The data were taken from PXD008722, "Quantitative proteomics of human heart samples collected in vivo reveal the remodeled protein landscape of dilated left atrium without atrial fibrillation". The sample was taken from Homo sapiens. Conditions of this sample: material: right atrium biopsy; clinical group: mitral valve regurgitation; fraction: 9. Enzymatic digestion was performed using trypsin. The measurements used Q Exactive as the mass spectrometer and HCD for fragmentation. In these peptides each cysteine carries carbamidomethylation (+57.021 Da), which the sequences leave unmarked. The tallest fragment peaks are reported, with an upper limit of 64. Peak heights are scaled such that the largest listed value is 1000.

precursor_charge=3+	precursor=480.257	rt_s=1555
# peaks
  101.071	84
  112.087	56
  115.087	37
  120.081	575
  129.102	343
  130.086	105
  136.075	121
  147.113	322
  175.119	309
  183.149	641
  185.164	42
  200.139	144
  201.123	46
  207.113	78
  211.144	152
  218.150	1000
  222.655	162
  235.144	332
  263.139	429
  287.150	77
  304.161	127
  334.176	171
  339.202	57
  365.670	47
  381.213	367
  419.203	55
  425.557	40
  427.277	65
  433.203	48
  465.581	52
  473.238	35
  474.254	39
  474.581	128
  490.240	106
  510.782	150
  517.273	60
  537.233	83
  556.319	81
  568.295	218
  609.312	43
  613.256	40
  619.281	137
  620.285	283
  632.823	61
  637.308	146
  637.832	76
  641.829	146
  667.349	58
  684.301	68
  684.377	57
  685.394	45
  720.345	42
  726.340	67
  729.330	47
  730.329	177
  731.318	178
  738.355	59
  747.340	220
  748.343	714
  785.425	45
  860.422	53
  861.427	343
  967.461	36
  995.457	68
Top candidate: FRDAFTQELRR (0.99)
PTMs: none
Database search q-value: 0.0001
Source protein: Protein NCBP2AS2 (NCBP2AS2, Q69YL0)
Species: Homo sapiens
Neutral mass: 1437.749 Da
Residues whose order the peaks leave open: F1-R2, Q7-E8, L9-R10
Peak annotations: 101.07 (immonium Q) | 112.09 (immonium R-NH3) | 120.08 (immonium F) | 175.12 (y1) | 222.66 (y3++) | 287.15 (b2-NH3) | 419.20 (b3) | 427.28 (y3-NH3) | 474.25 (parent-H2O+++) | 474.58 (parent-NH3+++) | 490.24 (b4) | 510.78 (y8++) | 556.32 (y4-NH3) | 568.30 (y9++) | 609.31 (a5) | 620.29 (b5-NH3) | 632.82 (b10++) | 637.31 (b5) | 637.83 (y10-NH3++) | 684.38 (y5-NH3) | 720.35 (b6-H2O) | 738.36 (b6) | 785.43 (y6-NH3) | 967.46 (a8) | 995.46 (b8)